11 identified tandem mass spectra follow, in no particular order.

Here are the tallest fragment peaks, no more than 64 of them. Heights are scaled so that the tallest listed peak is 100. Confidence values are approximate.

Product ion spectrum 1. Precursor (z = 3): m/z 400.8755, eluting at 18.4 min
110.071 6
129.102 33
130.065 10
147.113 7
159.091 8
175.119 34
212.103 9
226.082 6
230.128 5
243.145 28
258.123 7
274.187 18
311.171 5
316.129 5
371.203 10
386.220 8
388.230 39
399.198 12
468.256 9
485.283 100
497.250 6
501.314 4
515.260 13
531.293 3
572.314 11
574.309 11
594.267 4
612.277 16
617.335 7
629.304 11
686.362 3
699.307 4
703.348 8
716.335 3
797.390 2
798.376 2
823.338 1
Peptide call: KAWENSPNVR, 99%
Precursor error: -0.0 ppm
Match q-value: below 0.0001
Order not fixed by the main ion series: K1-W3
Matched peaks:
485.28 y4
388.23 y3
175.12 y1
243.15 y4 2+
274.19 y2
612.28 b5-NH3
515.26 b4
399.20 y7-H2O 2+
629.30 b5
572.31 y5
371.20 y3-NH3
468.26 y4-NH3
212.10 internal PN
159.09 imm(W)
386.22 b3
258.12 internal AW
497.25 b4-H2O
311.17 internal PNV
230.13 internal AW-CO
316.13 internal WE
699.31 b6-NH3
686.36 y6
716.34 b6
798.38 y7-NH3
797.39 y7-H2O

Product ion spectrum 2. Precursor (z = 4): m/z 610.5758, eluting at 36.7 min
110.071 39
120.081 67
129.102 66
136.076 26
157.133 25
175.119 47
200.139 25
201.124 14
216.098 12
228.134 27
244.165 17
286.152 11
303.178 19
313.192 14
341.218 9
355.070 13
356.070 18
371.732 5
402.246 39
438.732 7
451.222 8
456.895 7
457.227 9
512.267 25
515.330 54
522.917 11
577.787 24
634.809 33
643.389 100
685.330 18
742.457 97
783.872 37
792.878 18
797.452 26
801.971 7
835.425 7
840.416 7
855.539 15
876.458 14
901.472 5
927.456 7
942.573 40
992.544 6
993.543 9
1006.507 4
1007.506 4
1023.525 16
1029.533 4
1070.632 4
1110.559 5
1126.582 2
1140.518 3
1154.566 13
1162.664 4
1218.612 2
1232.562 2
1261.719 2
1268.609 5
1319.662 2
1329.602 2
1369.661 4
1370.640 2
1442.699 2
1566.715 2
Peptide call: KSEREVFFMNTQSIVQLVQR, 99%
Precursor error: +0.0 ppm
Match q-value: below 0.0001
Order not fixed by the main ion series: K1-F7
Matched peaks:
643.39 y5
742.46 y6
120.08 imm(F)
515.33 y4
175.12 y1
942.57 y8
402.25 y3
783.87 b13-H2O 2+
634.81 b10 2+
228.13 internal VQ
512.27 b8 2+
200.14 internal VQ-CO
577.79 b9 2+
303.18 y2
792.88 b13 2+
685.33 b11 2+
1023.53 b8
855.54 y7
876.46 b7
201.12 internal SI
1154.57 b9
216.10 internal NT
286.15 y2-NH3
457.23 b11 3+
341.22 internal IVQ
438.73 b7 2+
840.42 b14-H2O 2+
371.73 y6 2+
1268.61 b10
1007.51 b8-NH3 M+1
1006.51 b8-NH3
1070.63 y9
1369.66 b11

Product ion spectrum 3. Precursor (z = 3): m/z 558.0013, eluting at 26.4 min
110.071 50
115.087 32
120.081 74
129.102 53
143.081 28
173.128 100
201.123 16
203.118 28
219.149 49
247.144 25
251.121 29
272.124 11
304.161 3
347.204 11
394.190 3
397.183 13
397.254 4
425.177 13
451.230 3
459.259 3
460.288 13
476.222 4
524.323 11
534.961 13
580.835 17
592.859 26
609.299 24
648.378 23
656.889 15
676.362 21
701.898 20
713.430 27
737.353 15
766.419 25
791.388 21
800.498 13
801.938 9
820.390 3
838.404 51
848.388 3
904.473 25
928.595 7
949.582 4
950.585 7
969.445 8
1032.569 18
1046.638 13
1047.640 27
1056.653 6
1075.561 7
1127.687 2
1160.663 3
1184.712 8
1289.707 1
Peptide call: FVIQGAGAKVDAVIRK, 90%
Precursor error: -0.7 ppm
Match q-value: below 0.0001
Order not fixed by the main ion series: F1-V2, G7-A8, V10-K16
Matched peaks:
120.08 imm(F)
129.10 y1-H2O
219.15 a2
713.43 y14 2+
592.86 y12 2+
247.14 b2
648.38 y13-NH3 2+
656.89 y13 2+
800.50 y7
1184.71 y12
928.60 y8
1056.65 y10
1127.69 y11

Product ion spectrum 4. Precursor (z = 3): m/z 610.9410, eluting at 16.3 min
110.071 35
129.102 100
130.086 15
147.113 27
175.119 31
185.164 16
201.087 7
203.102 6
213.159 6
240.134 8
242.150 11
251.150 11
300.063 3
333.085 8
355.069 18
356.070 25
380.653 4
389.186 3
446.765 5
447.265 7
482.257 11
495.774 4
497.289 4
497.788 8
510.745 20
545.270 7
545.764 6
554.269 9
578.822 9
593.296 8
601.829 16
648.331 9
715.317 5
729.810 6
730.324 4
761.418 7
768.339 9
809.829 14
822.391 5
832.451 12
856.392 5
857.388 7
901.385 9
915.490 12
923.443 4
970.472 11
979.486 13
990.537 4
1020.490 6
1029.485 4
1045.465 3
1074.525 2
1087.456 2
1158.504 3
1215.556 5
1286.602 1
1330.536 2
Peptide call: KVLC(cam)GDAGEDAEC(cam)HAAK, 90%
Precursor error: -1.3 ppm
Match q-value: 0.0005
Order not fixed by the main ion series: K1-C4, G5-D6, G8-E9, E12-A16
Matched peaks:
129.10 y1-H2O
110.07 imm(H)
147.11 y1
130.09 y1-NH3
251.15 b4 2+
768.34 y7-H2O
901.39 y8
715.32 y6
1158.50 y11
1045.47 b10
1087.46 y10
1330.54 y13

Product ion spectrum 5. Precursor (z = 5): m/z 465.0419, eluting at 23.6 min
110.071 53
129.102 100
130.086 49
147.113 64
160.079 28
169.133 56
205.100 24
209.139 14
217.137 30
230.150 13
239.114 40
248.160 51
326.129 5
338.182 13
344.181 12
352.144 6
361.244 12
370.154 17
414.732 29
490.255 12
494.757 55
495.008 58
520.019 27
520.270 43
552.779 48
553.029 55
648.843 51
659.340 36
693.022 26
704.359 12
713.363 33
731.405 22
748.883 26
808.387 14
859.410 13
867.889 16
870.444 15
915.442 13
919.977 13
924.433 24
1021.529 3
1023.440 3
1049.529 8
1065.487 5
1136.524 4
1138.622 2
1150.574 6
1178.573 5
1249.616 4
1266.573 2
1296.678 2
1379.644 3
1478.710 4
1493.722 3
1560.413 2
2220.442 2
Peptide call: LMTHVDKAEGTTYRDELLTK, 99%
Precursor error: -0.1 ppm
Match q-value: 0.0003
Order not fixed by the main ion series: L1-M2, D6-K7, G10-E16
Matched peaks:
129.10 y1-H2O
147.11 y1
110.07 imm(H)
648.84 y11 2+
248.16 y2
130.09 y1-NH3
239.11 internal TH
659.34 y17 3+
713.36 y12 2+
217.14 a2
748.88 y13 2+
693.02 y18 3+
924.43 b16 2+
370.15 internal MTH
870.44 y15 2+
919.98 y16 2+
230.15 y2-H2O
338.18 internal THV
704.36 y12-H2O 2+
361.24 y3
352.14 internal MTH-H2O
1296.68 y11

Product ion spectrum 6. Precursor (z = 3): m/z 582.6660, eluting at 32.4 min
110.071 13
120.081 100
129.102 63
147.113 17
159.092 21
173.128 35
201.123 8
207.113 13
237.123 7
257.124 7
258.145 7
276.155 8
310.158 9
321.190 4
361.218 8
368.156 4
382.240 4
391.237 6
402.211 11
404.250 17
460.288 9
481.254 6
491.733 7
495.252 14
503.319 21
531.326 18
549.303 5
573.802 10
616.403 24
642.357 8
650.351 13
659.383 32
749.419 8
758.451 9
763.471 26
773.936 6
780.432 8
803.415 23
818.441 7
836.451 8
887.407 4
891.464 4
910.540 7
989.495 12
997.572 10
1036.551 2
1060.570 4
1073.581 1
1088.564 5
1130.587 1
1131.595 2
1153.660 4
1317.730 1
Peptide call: SLKTYGVSFFLVKEK, 99%
Precursor error: -0.1 ppm
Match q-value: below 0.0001
Order not fixed by the main ion series: S1-L2, K3-Y5
Matched peaks:
120.08 imm(F)
129.10 y1-H2O
173.13 a2
763.47 y6
616.40 y5
503.32 y4
147.11 y1
404.25 y3
650.35 b6
997.57 y8
276.16 y2
836.45 b8
749.42 b7
201.12 b2
910.54 y7
818.44 b8-H2O
258.15 y2-H2O
382.24 y6 2+
1153.66 y10
1131.60 b10 M+1
1130.59 b10

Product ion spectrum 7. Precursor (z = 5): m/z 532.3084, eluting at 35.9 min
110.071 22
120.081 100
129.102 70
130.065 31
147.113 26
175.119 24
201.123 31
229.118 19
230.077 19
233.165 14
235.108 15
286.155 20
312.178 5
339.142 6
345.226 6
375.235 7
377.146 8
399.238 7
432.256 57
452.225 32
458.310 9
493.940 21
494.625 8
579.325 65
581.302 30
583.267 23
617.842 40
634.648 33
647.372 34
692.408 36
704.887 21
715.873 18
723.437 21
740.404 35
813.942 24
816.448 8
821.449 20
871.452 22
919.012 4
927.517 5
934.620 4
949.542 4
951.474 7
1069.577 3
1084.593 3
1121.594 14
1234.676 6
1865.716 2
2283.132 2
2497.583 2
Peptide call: LDNFINRPVKLIIGDKEIFGISR, 99%
Precursor error: -0.3 ppm
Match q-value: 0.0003
Order not fixed by the main ion series: L1-D2, N3-F4, I5-V9, K10-I12, G14-D15, I21-S22
Matched peaks:
120.08 imm(F)
579.33 y5
432.26 y4
617.84 y11 2+
692.41 y6
647.37 b11-NH3 2+
201.12 a2
175.12 y1
723.44 y19 3+
821.45 y7
229.12 b2
230.08 internal DN
1121.59 y10
377.15 internal DNF
375.24 y3
1234.68 y11
949.54 y8
1069.58 b9

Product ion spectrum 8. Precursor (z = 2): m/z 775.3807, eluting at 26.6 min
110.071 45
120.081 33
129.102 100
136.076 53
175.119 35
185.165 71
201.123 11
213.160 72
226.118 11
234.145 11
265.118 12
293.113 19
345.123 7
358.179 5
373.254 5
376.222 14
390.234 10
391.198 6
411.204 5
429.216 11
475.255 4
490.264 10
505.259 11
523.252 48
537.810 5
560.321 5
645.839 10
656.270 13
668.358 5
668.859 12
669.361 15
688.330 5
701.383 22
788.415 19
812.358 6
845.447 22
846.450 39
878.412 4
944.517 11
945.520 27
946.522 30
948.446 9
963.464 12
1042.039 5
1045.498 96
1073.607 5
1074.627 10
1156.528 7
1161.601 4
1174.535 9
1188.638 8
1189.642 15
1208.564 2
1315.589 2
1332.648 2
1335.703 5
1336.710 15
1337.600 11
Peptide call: LVYEPC(cam)SPVDGVSK, 99%
Precursor error: -1.6 ppm
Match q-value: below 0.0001
Order not fixed by the main ion series: L1-V2, P8-V9, G11-V12, S13-K14
Matched peaks:
129.10 y1-H2O
1045.50 b9
213.16 b2
185.17 a2
136.08 imm(Y)
523.25 y10 2+
701.38 y7
293.11 internal YE
788.42 y8
376.22 b3
656.27 internal PC(cam)SPVD
265.12 internal YE-CO
234.15 y2
1337.60 y12
390.23 y4
948.45 y9
1174.54 y11
345.12 internal PC(cam)S
1156.53 y11-H2O

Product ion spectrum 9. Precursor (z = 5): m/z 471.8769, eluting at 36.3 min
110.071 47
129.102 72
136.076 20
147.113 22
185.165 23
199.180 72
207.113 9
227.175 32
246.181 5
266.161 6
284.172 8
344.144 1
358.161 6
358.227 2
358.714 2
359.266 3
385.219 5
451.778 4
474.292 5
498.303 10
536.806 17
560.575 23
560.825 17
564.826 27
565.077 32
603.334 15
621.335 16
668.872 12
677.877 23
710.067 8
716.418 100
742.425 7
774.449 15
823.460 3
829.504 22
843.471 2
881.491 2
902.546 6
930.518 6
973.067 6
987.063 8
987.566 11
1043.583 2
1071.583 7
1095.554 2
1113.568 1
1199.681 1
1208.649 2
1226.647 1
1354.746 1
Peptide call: VIDRILYKLDDLVRPYVHK, 90%
Precursor error: +0.3 ppm
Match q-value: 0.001
Order not fixed by the main ion series: V1-L6, Y7-K8, D10-Y16
Matched peaks:
129.10 y1-H2O
110.07 imm(H)
677.88 y11 2+
185.17 a2
147.11 y1
136.08 imm(Y)
621.34 y10 2+
668.87 y11-H2O 2+
987.57 b16 2+ M+1
498.30 internal IDRI
284.17 y2
987.06 b16 2+
266.16 y2-H2O
385.22 internal IDR
823.46 y13 2+
881.49 y7-NH3
344.14 internal LDD
1354.75 y11

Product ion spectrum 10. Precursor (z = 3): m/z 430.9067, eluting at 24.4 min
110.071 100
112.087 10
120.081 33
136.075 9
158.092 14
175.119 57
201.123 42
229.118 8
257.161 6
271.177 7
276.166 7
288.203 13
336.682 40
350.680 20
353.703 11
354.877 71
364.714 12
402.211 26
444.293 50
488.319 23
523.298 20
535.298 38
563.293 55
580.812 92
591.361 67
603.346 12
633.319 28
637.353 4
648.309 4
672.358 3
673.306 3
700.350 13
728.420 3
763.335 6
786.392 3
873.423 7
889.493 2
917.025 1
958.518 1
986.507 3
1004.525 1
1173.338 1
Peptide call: YRGSVHFGLVR, 90%
Precursor error: -0.8 ppm
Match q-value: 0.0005
Order not fixed by the main ion series: Y1-V5, G8-V10
Matched peaks:
110.07 imm(H)
591.36 y5
175.12 y1
563.29 b5
444.29 y4
535.30 a5
120.08 imm(F)
350.68 b6 2+
158.09 y1-NH3
700.35 b6
364.71 y6 2+
112.09 imm(R-NH3)
136.08 imm(Y)
257.16 y2-NH3
728.42 y6
672.36 a6

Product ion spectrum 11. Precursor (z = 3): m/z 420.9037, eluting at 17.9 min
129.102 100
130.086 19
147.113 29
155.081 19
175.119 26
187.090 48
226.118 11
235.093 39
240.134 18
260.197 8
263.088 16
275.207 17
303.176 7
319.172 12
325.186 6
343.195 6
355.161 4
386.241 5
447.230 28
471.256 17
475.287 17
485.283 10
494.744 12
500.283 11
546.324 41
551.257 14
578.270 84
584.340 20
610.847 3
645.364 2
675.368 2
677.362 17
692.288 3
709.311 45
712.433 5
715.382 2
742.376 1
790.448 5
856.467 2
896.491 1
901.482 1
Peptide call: DKVQLMAAEKK, 99%
Precursor error: -1.2 ppm
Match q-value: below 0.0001
Order not fixed by the main ion series: D1-V3, A8-E9
Matched peaks:
129.10 y1-H2O
546.32 y5
147.11 y1
584.34 b5
130.09 y1-NH3
475.29 y4
471.26 b4
275.21 y2
677.36 y6
500.28 y9-H2O 2+
226.12 b2-H2O
343.20 b3
325.19 b3-H2O
790.45 y7
386.24 y3-H2O
715.38 b6
901.48 y8-NH3

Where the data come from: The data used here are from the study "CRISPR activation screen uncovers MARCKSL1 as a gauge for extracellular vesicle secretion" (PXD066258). Species of origin: Homo sapiens. The study asks how cells balance plasma membrane budding and late endosome fusion in extracellular vesicle release, following up a CRISPRa screen that identified MARCKSL1 as a regulator of CD63 surface display. These runs are gel bands from TurboID proximity biotinylation pull-downs used to find MARCKSL1 interaction partners in human cells. TurboID streptavidin pull-down gel bands; reduction, alkylation, in-gel trypsin digestion. Digestion: trypsin. The method of fragmentation was HCD.